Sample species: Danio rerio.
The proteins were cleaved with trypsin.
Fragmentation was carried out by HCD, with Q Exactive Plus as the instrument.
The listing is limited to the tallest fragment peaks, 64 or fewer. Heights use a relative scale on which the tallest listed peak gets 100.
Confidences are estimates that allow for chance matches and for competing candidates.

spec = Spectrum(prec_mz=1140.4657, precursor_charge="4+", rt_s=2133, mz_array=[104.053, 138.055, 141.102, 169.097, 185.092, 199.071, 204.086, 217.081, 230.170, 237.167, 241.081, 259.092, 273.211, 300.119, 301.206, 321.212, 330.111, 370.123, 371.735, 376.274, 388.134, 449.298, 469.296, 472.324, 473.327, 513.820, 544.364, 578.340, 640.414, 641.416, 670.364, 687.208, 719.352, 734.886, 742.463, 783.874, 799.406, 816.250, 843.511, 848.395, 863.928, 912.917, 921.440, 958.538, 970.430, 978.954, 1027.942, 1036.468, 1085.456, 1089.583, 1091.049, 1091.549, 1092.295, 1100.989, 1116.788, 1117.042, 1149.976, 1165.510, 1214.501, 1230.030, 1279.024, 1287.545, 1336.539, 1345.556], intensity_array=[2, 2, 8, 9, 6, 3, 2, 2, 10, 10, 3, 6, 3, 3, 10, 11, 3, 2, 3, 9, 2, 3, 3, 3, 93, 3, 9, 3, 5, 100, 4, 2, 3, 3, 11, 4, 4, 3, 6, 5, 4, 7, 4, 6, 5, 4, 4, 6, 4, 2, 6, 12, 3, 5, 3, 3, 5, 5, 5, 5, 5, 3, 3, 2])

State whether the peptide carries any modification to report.
Yes. Modification(s): a TMT 6/10/11-plex tag on the N-terminus, a TMT 6/10/11-plex tag on K5, phosphorylation on S8, phosphorylation on S21 and a TMT 6/10/11-plex tag on K33.

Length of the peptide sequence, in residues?
33 residues long.

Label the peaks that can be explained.
376.274 (y1), 473.327 (y2), 237.167 (y2++), 544.364 (y3), 641.416 (y4), 321.212 (y4++), 742.463 (y5), 371.735 (y5++), 843.511 (y6), 958.538 (y7), 1089.583 (y8), 301.206 (b1), 469.296 (b3), 449.298 (b5++), 513.820 (b6++), 578.340 (b7++), 719.352 (b9++), 783.874 (b10++), 848.395 (b11++), 912.917 (b12++), 970.430 (b13++), 1027.942 (b14++), 1085.456 (b15++), 1149.976 (b16++), 1214.501 (b17++), 1279.024 (b18++), 1336.539 (b19++), 670.364 (b9-H3PO4++), 734.886 (b10-H3PO4++), 799.406 (b11-H3PO4++), 863.928 (b12-H3PO4++), 921.440 (b13-H3PO4++), 978.954 (b14-H3PO4++), 1036.468 (b15-H3PO4++), 1100.989 (b16-H3PO4++), 1165.510 (b17-H3PO4++), 1230.030 (b18-H3PO4++), 1287.545 (b19-H3PO4++), 273.211 (a1), 141.102 (int. PA-CO), 169.097 (int. PA), 199.071 (int. DT-H2O), 217.081 (int. DT), 241.081 (int. EE-H2O), 259.092 (int. EE), 370.123 (int. EEE-H2O), 388.134 (int. EEE), 104.053 (Imm-M), 230.170 (cleaved tag)

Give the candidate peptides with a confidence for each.
(+229.16)-APAAK(+229.16)EES(+79.97)DEEEDDDEEEDDS(+79.97)EEEEMDTTPAPK(+229.16) (confident)

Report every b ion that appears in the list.
b1, b3, b5, b6, b7, b9, b10, b11, b12, b13, b14, b15, b16, b17, b18 and b19.

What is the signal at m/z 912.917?
The m/z 912.917 peak is b12++, meaning the first 12 residues (APAAKEESDEEE), charge 2+.

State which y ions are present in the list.
y1, y2, y3, y4, y5, y6, y7 and y8.

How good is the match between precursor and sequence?
Expected m/z 1140.4644; deviation +1.2 ppm.